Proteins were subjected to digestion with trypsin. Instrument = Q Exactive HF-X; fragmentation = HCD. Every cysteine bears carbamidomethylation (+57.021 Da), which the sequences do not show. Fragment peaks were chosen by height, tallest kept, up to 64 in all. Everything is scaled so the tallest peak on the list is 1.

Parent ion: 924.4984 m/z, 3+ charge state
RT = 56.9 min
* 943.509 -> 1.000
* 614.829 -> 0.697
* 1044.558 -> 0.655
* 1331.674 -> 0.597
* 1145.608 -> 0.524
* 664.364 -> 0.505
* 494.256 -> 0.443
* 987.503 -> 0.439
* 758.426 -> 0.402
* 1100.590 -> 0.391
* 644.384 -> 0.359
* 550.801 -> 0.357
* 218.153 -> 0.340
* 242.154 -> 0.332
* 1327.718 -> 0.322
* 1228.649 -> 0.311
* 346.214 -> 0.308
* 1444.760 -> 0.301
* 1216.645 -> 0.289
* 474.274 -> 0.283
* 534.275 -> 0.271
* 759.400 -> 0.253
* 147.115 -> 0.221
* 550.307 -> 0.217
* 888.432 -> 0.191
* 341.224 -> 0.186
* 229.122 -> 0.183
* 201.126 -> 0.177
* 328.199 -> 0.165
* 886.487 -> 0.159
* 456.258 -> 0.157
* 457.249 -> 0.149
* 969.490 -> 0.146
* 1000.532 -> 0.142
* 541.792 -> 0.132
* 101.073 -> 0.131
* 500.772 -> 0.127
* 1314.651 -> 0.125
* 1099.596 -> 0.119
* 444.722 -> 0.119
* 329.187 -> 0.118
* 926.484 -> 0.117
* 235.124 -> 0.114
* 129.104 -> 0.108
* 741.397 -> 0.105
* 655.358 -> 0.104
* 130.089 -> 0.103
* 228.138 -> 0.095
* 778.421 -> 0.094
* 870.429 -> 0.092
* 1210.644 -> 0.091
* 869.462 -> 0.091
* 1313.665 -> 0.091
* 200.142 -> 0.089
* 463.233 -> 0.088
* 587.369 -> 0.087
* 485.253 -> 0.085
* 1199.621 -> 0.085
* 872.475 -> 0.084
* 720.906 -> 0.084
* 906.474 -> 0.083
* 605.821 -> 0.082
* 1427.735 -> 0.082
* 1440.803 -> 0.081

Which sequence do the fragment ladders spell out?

The precursor's neutral mass is 2770.473 Da, given m/z 924.4984 and charge 3+.

In the y series, reading runs from the C-terminus and begins at water plus a proton (19.018):
y1 147.115: +128.097 = K
y2 218.153: +71.038 = A
y3 346.214: +128.061 = Q
y4 474.274: +128.060 = Q
y6 644.384: +170.110 = a mass that would fit A + V, or G + L/I
y7 758.426: +114.042 = N
y8 886.487: +128.061 = Q
y9 943.509: +57.022 = G
y10 1044.558: +101.049 = T
y11 1145.608: +101.050 = T
y12 1216.645: +71.037 = A
y13 1331.674: +115.029 = D
y14 1444.760: +113.086 = L/I
Whole peptide (MH+) minus the last y ion: 1326.72 = unidentified residues

The b series goes from the N-terminus, and its starting value is a proton (1.007):
b2 229.122: +228.115 = a mass that would fit D + L/I, or E + V
b4 463.233: +234.111 = a mass that would fit A + Y, or F + S, or H + P
b5 534.275: +71.042 = A
b 888.432: +354.157 = unidentified residues
b 987.503: +99.071 = V
b 1100.590: +113.087 = L/I
b 1228.649: +128.059 = Q
b 1327.718: +99.069 = V
b 1440.803: +113.085 = L/I

Reading, N- to C-terminus: (228.115 Da)(234.111 Da)A(354.157 Da)VLQVLDATTGQN(170.110 Da)QQAK (unresolved stretches are given as masses). L = Leu or Ile.

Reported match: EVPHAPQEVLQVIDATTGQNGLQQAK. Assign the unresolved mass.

EV weighs 228.111, for the gap of 228.115.
PH weighs 234.112, for the gap of 234.111.
PQE weighs 354.154, for the gap of 354.157.
GL weighs 170.106, for the gap of 170.110.
Its calculated mass is 2770.425 Da, and the precursor gives 2770.473.

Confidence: high
Interpreted peaks:
101.073 Imm-Q
129.104 y1-H2O+
130.089 y1-NH3+
147.115 y1+
200.142 y2-H2O+
201.126 a2+
218.153 y2+
228.138 internal-QV
229.122 b2+
235.124 internal-PH
242.154 internal-LQ
329.187 y3-NH3+
341.224 internal-VLQ
346.214 y3+
444.722 b8++
457.249 y4-NH3+
463.233 b4+
474.274 y4+
485.253 b9-H2O++
494.256 b9++
534.275 b5+
541.792 b10-H2O++
550.801 b10++
605.821 b11-H2O++
614.829 b11++
644.384 y6+
655.358 b12-H2O++
664.364 b12++
720.906 b13++
741.397 y7-NH3+
758.426 y7+
778.421 b14++
869.462 y8-NH3+
870.429 b8-H2O+
886.487 y8+
888.432 b8+
906.474 b17-NH3++
926.484 y9-NH3+
943.509 y9+
969.490 b9-H2O+
987.503 b9+
1044.558 y10+
1100.590 b10+
1145.608 y11+
1199.621 y12-NH3+
1210.644 b11-H2O+
1216.645 y12+
1228.649 b11+
1313.665 y13-H2O+
1314.651 y13-NH3+
1327.718 b12+
1331.674 y13+
1427.735 y14-NH3+
1440.803 b13+
1444.760 y14+